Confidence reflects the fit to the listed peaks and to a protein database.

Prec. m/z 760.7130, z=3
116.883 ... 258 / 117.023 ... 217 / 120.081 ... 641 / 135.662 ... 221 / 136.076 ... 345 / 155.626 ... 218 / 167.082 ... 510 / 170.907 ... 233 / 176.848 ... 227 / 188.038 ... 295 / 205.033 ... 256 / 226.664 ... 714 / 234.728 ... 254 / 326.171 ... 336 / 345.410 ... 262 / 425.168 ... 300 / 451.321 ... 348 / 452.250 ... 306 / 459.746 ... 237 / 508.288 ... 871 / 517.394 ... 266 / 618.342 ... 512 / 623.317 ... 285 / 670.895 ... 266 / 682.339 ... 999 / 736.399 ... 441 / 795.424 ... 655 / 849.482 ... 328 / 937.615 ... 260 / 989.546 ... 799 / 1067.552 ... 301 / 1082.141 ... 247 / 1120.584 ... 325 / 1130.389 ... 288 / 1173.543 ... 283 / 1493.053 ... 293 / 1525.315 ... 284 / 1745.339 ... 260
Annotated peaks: 508.288 (y4) | 623.317 (y5 +D) | 736.399 (y6 +I) | 849.482 (y7 +I) | 452.250 (b1 +(tmtpro)-M(ox)) | 682.339 (b3 +TE) | 795.424 (b4 +L) | 1120.584 (y10-CH4SO) | 618.342 (b3-CH4SO) | 120.081 (immonium F)
Best hit: (tmtpro)-M(ox)TELETAM(ox)GMIIDVFSR
Probability correct: 60%
Lower-ranked matches: (tmtpro)-M(ox)TELETAMGM(ox)IIDVFSR (30%)
Same sequence; the site is what is uncertain.
Observed mass: 2279.117 Da

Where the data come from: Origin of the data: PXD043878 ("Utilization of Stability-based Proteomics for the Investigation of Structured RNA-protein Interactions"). This one is from Homo sapiens. Experimental condition: strain: LNCaP; material: nuclear lysate. Digestion was done with trypsin. MS instrument: Orbitrap Exploris 480 | fragmentation: HCD.